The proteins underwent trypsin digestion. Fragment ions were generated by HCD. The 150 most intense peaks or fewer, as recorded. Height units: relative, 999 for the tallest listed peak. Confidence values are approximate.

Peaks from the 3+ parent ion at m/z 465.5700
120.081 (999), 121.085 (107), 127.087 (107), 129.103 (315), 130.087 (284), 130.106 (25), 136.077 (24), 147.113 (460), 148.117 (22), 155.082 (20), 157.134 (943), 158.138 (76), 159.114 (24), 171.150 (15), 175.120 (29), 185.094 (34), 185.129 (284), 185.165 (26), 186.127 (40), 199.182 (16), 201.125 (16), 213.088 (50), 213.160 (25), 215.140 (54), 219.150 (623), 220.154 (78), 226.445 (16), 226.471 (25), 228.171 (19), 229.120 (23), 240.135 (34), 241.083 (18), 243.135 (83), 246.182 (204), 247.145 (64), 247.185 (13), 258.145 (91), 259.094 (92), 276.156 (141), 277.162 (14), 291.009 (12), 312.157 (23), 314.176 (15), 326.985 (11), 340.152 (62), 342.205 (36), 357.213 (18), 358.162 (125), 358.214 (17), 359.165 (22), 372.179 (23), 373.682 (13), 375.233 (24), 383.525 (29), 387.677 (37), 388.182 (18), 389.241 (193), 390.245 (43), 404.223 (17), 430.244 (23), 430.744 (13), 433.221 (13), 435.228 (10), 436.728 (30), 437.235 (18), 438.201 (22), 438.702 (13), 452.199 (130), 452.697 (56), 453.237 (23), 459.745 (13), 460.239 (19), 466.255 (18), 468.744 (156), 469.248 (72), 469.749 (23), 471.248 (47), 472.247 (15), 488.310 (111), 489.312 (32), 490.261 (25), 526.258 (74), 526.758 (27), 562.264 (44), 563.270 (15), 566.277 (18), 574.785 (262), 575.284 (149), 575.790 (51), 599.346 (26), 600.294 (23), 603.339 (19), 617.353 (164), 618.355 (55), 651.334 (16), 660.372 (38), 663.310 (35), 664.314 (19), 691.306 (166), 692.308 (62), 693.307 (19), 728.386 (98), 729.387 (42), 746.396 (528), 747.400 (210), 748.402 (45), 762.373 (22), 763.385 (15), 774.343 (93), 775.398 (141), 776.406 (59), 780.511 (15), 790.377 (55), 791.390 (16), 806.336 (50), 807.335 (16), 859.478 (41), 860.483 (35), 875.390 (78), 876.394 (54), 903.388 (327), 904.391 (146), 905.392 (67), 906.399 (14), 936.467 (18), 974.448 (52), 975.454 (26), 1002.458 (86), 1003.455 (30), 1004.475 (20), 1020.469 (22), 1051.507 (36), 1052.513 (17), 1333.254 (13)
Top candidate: FVPDERFEEVK
How sure: 0.99
PTMs: none | Formula: C64H95N15O20 | Mass error: +0.3 ppm | Bonds covered: 7 of 10 | Precursor neutral mass: 1393.688 Da | Stretches of unproven order: F1-V2, F7-E9
Annotated peaks:
ion	m/z
imm(F)	120.081
imm(F) 13C	121.085
y_1-H2O	129.103
y_1-NH3	130.087
y_1-H2O 13C	130.106
y_1	147.113
y_1 13C	148.117
a_2	219.150
a_2 13C	220.154
y_2-H2O	228.171
y_2	246.182
b_2	247.145
y_2 13C	247.185
int. VPD	312.157
int. EEV-H2O	340.152
y_3-H2O	357.213
int. EEV	358.162
int. EEV 13C	359.165
y_9+++	383.525
y_6++	404.223
int. ERF	433.221
y_7++	468.744
y_7++ 13C	469.248
y_7++ 13C2	469.749
y_8++	526.258
y_8++ 13C	526.758
int. ERFE	562.264
int. ERFE 13C	563.270
y_9-NH3++	566.277
y_9++	574.785
y_9++ 13C	575.284
y_9++ 13C2	575.790
y_5	651.334
int. PDERFE	774.343
y_8	1051.507
y_8 13C	1052.513